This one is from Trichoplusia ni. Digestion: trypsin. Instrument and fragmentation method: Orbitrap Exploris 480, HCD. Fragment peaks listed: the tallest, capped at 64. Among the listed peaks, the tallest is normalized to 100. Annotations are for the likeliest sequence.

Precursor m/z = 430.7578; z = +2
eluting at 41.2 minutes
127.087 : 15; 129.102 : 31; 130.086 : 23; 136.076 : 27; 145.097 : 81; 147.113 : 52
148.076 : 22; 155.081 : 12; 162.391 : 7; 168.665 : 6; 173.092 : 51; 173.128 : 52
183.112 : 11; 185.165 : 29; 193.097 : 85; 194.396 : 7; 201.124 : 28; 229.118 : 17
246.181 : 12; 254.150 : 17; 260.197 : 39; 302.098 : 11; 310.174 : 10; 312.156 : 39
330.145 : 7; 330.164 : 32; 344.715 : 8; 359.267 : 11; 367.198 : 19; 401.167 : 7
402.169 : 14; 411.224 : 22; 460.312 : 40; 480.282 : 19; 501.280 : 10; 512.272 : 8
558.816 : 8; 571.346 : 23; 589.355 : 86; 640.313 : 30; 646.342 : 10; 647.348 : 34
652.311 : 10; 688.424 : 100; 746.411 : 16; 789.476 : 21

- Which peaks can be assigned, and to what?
  129.102  y1-H2O+
130.086  y1-NH3+
145.097  a2+
147.113  y1+
155.081  b2-H2O+
173.092  b2+
173.128  int. TV-CO
183.112  int. TV-H2O
201.124  int. TV
229.118  int. VE
254.150  b3-H2O+
260.197  y2+
312.156  int. TVE-H2O
330.164  int. TVE
344.715  y6++
359.267  y3+
460.312  y4+
571.346  y5-H2O+
589.355  y5+
688.424  y6+
789.476  y7+

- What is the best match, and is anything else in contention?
  ATVETVIK (prob. 99%)

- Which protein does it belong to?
  RNA helicase (LOC113505071, A0A7E5WRY1), residues 265 to 272.